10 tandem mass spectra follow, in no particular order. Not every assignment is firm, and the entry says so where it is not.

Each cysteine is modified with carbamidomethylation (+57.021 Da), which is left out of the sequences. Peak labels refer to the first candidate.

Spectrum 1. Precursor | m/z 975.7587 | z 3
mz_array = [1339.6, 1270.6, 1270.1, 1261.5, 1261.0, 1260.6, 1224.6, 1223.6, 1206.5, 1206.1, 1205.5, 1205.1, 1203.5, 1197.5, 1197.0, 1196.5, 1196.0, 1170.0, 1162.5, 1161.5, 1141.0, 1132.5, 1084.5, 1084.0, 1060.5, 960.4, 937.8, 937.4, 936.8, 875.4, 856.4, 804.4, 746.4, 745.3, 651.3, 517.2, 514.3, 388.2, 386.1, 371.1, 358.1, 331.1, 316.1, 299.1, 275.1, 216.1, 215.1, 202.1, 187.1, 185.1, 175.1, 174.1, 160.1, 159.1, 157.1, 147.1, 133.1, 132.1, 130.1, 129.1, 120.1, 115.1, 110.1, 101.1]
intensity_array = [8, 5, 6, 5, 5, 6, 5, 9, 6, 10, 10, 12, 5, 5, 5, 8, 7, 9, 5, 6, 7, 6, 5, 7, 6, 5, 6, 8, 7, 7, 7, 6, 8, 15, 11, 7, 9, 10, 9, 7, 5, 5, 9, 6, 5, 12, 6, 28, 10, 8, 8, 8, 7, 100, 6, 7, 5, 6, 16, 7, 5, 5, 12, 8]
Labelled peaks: none
Sequence: no reliable match

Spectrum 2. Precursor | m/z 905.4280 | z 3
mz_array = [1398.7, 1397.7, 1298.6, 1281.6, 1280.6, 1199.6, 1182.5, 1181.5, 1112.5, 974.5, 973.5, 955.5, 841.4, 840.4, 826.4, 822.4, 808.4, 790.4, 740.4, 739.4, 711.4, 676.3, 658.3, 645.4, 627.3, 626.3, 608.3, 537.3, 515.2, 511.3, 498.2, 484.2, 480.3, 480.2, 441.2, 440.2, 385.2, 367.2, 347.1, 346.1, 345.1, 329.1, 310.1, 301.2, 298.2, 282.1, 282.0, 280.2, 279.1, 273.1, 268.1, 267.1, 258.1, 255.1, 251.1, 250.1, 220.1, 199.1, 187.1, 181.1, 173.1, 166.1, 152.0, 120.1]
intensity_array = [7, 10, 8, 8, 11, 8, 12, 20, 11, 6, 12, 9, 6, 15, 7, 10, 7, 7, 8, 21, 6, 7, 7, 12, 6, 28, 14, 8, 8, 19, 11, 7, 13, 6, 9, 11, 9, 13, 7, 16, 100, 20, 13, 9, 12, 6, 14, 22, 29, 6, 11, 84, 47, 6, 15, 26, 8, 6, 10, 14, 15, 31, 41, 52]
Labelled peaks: none
Sequence: unknown

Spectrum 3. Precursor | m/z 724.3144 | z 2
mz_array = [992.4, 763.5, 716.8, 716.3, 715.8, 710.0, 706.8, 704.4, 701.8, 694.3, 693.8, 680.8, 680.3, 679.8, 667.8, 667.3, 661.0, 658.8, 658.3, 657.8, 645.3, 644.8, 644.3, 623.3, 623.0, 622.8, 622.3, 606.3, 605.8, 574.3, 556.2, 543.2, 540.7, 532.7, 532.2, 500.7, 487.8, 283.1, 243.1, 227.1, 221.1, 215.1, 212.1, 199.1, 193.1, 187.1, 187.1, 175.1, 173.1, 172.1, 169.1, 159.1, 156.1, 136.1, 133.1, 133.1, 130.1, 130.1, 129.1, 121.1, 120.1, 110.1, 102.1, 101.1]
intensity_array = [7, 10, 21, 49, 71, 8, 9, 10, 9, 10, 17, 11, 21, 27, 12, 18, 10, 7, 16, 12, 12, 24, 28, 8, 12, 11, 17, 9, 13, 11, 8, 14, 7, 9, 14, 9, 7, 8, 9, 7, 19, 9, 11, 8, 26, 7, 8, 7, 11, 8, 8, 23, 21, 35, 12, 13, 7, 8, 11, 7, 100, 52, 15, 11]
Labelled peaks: none
Sequence: no reliable match

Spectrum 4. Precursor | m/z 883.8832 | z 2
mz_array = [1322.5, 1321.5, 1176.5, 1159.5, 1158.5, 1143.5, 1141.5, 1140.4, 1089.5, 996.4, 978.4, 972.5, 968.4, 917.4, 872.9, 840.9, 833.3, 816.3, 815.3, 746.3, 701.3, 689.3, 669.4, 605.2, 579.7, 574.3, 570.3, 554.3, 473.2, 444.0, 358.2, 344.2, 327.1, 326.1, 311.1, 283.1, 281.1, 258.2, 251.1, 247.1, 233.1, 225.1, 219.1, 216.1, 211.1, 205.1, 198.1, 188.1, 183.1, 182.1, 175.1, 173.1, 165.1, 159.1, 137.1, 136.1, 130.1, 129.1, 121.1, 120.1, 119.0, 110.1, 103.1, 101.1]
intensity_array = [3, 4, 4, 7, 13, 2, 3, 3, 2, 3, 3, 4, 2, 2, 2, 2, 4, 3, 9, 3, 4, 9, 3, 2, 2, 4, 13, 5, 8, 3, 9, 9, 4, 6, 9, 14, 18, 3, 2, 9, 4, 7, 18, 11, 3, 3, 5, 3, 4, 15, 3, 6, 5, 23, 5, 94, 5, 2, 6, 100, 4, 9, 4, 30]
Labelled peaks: none
Sequence: no confident match

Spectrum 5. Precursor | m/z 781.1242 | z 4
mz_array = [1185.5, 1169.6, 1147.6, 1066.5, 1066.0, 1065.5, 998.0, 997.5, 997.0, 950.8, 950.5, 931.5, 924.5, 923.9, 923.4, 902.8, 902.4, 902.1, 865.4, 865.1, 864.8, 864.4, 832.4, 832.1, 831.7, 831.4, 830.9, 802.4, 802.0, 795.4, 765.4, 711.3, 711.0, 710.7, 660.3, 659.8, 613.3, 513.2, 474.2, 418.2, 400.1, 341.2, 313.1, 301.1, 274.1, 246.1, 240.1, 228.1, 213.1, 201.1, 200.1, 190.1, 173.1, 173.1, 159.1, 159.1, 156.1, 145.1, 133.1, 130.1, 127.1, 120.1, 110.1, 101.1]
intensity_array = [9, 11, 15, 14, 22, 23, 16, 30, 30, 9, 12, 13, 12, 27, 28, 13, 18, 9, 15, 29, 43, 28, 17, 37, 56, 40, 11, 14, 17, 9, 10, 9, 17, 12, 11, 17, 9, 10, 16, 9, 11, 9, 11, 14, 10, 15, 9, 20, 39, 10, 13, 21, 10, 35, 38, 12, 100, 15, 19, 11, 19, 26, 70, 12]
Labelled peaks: none
Sequence: no confident match

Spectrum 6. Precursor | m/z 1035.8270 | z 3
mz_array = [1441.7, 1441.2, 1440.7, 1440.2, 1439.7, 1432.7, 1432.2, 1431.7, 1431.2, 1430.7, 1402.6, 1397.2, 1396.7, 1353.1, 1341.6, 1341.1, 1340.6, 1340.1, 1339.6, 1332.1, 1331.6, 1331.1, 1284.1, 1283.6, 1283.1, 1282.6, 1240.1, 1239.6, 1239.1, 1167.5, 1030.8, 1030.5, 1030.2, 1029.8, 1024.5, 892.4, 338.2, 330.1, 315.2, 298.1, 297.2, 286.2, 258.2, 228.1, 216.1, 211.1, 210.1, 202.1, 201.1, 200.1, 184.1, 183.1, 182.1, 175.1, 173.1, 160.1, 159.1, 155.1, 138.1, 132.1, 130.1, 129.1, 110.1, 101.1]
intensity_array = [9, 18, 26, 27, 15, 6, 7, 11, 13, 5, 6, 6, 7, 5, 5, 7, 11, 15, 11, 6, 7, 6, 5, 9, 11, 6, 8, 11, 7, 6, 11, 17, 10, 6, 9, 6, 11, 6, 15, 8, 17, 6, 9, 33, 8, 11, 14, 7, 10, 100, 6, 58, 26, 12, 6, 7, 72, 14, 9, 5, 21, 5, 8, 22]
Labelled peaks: none
Sequence: unidentified

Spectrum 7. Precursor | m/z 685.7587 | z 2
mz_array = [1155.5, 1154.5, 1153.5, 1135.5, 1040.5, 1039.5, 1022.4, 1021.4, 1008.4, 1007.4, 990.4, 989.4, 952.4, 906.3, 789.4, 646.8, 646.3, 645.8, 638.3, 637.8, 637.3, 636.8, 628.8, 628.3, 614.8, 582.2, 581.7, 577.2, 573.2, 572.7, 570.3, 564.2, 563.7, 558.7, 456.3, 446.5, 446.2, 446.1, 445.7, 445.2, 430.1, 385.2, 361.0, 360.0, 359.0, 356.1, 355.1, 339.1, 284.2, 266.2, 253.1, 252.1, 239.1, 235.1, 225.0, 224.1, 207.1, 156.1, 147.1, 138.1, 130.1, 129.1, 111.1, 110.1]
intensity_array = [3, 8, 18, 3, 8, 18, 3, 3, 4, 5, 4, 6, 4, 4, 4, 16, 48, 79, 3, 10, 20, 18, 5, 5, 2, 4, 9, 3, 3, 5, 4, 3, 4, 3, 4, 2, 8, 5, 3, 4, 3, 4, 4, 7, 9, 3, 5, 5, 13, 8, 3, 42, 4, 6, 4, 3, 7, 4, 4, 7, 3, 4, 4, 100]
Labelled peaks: none
Sequence: no reliable match

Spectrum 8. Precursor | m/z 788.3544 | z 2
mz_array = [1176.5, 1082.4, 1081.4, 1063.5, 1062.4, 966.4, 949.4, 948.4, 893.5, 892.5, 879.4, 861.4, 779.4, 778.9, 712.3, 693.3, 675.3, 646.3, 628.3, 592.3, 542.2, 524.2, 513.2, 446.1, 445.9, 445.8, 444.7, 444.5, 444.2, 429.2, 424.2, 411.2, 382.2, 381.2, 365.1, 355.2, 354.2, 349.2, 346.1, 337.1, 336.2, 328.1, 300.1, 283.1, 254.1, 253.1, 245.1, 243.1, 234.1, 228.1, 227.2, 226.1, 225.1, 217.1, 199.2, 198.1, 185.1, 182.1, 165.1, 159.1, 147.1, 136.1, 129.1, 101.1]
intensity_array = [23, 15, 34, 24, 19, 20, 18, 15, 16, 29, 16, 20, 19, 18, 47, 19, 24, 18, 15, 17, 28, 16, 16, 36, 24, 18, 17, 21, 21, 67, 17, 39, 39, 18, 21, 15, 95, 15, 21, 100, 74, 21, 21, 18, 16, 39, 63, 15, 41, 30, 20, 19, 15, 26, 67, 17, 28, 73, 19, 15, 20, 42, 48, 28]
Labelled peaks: none
Sequence: unknown

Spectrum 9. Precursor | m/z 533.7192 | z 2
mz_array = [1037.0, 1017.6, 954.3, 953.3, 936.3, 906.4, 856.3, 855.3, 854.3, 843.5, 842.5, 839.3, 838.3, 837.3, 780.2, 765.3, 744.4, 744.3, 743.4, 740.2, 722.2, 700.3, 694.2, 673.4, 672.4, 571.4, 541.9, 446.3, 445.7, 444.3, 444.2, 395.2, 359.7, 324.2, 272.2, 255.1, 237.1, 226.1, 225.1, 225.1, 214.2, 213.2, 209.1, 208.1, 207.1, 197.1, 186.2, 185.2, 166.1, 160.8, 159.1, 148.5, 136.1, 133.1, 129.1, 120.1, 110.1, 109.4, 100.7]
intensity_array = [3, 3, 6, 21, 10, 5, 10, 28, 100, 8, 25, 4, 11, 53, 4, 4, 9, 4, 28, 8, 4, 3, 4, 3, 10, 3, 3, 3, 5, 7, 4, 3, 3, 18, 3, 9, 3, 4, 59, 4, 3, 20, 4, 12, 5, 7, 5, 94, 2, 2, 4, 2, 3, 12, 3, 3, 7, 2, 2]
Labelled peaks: none
Sequence: unassigned

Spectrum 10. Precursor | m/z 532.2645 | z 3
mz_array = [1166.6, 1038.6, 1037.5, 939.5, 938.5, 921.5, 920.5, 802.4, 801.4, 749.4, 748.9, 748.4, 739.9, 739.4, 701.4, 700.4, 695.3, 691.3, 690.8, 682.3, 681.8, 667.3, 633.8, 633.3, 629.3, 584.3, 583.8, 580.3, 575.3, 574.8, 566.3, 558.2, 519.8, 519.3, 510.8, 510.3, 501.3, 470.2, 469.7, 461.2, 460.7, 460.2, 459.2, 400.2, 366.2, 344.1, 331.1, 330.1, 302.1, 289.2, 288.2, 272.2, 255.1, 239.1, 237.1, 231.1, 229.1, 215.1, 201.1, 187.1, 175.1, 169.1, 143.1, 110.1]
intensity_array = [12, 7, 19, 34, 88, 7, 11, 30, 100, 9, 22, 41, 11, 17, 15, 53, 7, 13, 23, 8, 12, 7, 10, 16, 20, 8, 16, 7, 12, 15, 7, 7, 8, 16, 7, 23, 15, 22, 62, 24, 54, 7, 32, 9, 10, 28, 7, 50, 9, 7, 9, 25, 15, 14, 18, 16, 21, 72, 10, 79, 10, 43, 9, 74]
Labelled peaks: 938.5 [y8] | 215.1 [b4(2+)] | 469.7 [y8(2+)] | 700.4 [y6] | 939.5 [y8 iso1] | 272.2 [y2] | 510.3 [y9-H2O(2+)] | 1037.5 [y9] | 739.4 [b7-H3PO4 or y7-H2O] | 519.3 [y9(2+)] | 583.8 [y10(2+)] | 633.3 [y11(2+)] | 255.1 [y2-NH3] | 701.4 [y6 iso1] | 574.8 [y10-H2O(2+)] | 1166.6 [y10] | 175.1 [y1] | 400.2 [a4] | 682.3 [y6-H2O] | 1038.6 [y9 iso1]
Sequence: RTAVEVT[Phospho]GGKQDPR as its M+1 isotope (0.98)

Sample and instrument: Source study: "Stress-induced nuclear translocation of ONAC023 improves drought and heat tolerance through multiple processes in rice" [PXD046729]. This sample is of Oryza sativa origin. Seedlings crosslinked with EGS and formaldehyde, proteins extracted and immunoprecipitated with anti-FLAG magnetic beads, eluted, briefly run on SDS-PAGE, in-gel trypsin digestion; LC-MS/MS on Orbitrap Velos Pro. The sample: strain: Zhonghua 11 (japonica); material: seedlings; extract: anti-FLAG immunoprecipitation, in-gel trypsin digest. The spectra were recorded on LTQ Orbitrap Velos. MS2 resolution: low (0.5 m/z tolerance).